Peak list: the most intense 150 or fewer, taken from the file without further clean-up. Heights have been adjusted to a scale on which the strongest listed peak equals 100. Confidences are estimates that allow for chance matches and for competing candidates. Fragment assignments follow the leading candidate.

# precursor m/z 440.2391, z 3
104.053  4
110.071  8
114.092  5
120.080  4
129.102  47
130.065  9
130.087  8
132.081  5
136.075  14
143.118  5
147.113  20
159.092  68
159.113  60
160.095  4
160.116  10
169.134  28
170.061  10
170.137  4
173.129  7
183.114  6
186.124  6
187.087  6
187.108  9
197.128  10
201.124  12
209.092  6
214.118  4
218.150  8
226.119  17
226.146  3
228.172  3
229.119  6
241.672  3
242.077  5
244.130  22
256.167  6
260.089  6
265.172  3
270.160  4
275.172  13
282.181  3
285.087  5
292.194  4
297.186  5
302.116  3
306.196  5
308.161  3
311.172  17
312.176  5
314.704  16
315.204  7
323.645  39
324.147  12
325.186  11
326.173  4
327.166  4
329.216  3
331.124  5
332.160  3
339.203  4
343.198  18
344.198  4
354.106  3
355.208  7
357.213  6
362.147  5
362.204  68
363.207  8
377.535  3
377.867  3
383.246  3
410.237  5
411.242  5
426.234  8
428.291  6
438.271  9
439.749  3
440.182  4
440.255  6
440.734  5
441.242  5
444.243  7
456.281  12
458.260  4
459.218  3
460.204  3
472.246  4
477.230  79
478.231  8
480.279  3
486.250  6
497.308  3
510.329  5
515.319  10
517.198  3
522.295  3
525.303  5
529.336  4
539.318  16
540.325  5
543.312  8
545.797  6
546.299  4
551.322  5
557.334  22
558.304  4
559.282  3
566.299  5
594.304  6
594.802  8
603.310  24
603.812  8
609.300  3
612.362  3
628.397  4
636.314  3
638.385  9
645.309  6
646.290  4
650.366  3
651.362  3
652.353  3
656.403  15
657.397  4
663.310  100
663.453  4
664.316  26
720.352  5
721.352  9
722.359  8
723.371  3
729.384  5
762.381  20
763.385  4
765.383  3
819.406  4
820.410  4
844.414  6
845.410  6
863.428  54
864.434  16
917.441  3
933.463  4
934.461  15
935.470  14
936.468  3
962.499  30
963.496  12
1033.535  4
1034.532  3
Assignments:
mz,ion
147.11,y1+ +K
218.15,y2+ +A
275.17,y3+ +G
362.20,y4+ +S
477.23,y5+ +D
663.31,y6+ +W
332.16,y6++
762.38,y7+ +V
863.43,y8+ +T
962.50,y9+ +V
545.80,y10++ +K
603.31,y11++ +D
229.12,b2+ +ID
357.21,b3+ +K
456.28,b4+ +V
557.33,b5+ +T
656.40,b6+ +V
129.10,y1-H2O+
130.09,y1-NH3+
459.22,y5-H2O+
460.20,y5-NH3+
646.29,y6-NH3+
323.65,y6-NH3++
845.41,y8-H2O+
594.30,y11-H2O++
594.80,y11-NH3++
339.20,b3-H2O+
438.27,b4-H2O+
539.32,b5-H2O+
270.16,b5-H2O++
638.39,b6-H2O+
201.12,a2+
329.22,a3+
529.34,a5+
228.17,KV internal
242.08,DSG-H2O internal
244.13,DK internal
260.09,DSG internal
302.12,WD internal
331.12,DSGA internal
343.20,DKV internal
444.24,DKVT internal
159.09,immonium W
160.10,immonium W iso1
324.15,y6-NH3++ iso1
344.20,DKV internal iso1
363.21,y4+ iso1
478.23,y5+ iso1
540.33,b5-H2O+ iso1
546.30,y10++ iso1
603.81,y11++ iso1
664.32,y6+ iso1
763.39,y7+ iso1
864.43,y8+ iso1
963.50,y9+ iso1
Interpretation: IDKVTVWDSGAK
Reliability: very high, 99%
Not ruled out: none close
Modified residues: none
Explained intensity: 60%
Bonds covered: 11 of 11
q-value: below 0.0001
Source protein: Band 7 protein (Celly_1033, F0REQ7)
Protein's organism: Cellulophaga lytica
Residues whose order the peaks leave open: none

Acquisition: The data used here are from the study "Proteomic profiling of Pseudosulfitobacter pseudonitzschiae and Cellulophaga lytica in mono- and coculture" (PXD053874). Species listed for the study: Cellulophaga lytica and Pseudosulfitobacter pseudonitzschiae. Conditions of this sample: material: cells from agar colonies; medium: RMAR agar (1.2% agar). The peptides result from digestion with trypsin. The spectra come from Orbitrap Exploris 480, and fragmentation was by HCD.